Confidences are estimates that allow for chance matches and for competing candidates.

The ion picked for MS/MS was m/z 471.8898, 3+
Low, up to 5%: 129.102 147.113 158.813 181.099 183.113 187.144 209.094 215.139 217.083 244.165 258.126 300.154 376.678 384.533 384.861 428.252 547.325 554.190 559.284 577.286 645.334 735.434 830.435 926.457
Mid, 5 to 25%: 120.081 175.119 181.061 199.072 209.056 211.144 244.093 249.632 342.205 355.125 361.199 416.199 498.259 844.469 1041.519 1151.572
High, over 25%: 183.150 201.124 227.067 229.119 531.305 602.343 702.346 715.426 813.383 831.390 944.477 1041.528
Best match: EDQPLEGFHWR - 99%
Mods: none
Elemental formula: C64H88N18O19
Backbone bonds with an ion: 7 of 10
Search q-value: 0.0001
Protein match: Atlastin-like isoform X1 (LOC113501762, A0A7E5WDP5)
Protein positions: 87-97
Stretches of unproven order: E1-Q3, G7-F8
Peak assignments:
120.081 → imm(F)
175.119 → y1
183.150 → PL-CO internal
211.144 → PL internal
217.083 → a2
227.067 → b2-H2O
244.093 → DQ internal
249.632 → y3++
300.154 → LEG internal
355.125 → b3-H2O
361.199 → y2
416.199 → y6++
498.259 → y3
702.346 → y5
813.383 → y6-H2O
831.390 → y6
926.457 → y7-H2O
944.477 → y7
1041.528 → y8
1151.572 → y9-H2O

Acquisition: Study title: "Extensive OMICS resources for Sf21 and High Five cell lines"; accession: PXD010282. Species in the dataset: Spodoptera frugiperda and Trichoplusia ni. Conditions of this sample: strain: High Five; material: cells; extract: tryptic peptides, high pH reversed-phase prefractionated; method: MaxQuant Andromeda peak list, HCD FTMS. Digest: trypsin. Fragment m/z values are singly charged equivalents where a charge could be assigned, and as recorded otherwise.